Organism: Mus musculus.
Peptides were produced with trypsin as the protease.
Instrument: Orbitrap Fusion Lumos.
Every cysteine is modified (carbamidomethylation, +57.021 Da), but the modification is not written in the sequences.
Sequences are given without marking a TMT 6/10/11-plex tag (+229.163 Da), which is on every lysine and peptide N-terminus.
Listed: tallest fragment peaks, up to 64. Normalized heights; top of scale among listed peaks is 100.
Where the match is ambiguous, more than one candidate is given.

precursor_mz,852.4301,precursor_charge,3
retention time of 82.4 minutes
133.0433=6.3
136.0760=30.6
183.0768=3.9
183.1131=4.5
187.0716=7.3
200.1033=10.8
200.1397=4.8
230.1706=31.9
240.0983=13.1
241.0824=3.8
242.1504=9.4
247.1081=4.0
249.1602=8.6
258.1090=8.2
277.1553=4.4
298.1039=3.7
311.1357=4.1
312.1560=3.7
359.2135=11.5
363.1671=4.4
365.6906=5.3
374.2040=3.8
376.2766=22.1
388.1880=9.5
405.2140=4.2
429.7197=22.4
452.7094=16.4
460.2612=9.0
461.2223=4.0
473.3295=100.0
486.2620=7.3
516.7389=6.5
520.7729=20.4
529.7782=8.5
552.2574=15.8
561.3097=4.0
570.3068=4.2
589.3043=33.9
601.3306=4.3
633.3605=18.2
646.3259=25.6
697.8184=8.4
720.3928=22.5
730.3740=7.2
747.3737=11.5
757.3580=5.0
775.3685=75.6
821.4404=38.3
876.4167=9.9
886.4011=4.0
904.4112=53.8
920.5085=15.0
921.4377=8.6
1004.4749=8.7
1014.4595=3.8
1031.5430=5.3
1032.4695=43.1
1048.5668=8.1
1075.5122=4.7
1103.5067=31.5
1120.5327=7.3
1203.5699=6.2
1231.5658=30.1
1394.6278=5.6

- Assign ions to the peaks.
  immonium C(cam) at 133.0433, immonium Y at 136.0760, int EG at 187.0716, int QA at 200.1033, cleaved tag at 230.1706, int EQ-H2O at 240.0983, int LQ at 242.1504, int YL-CO at 249.1602, int EQ at 258.1090, int YL at 277.1553, b1 at 359.2135, int AQY at 363.1671, y1 at 376.2766, int QYL at 405.2140, b2 at 460.2612, y2 at 473.3295, a3 at 561.3097, b3 at 589.3043, y3 at 633.3605, b4 at 646.3259, y4 at 720.3928, a5 at 747.3737, b5-H2O at 757.3580, b5 at 775.3685, y5 at 821.4404, a6 at 876.4167, b6-H2O at 886.4011, b6 at 904.4112, y6 at 920.5085, a7 at 1004.4749, b7-H2O at 1014.4595, y7-NH3 at 1031.5430, b7 at 1032.4695, y7 at 1048.5668, a8 at 1075.5122, b8 at 1103.5067, a9 at 1203.5699, b9 at 1231.5658, b10 at 1394.6278

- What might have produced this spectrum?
  ETEGEEQAQYLQVTSCPK, very strong

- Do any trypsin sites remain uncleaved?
  No missed cleavages.

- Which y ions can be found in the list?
  y1, y2, y3, y4, y5, y6 and y7.

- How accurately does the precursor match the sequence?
  Calculated m/z: 852.4282; error: +2.3 ppm.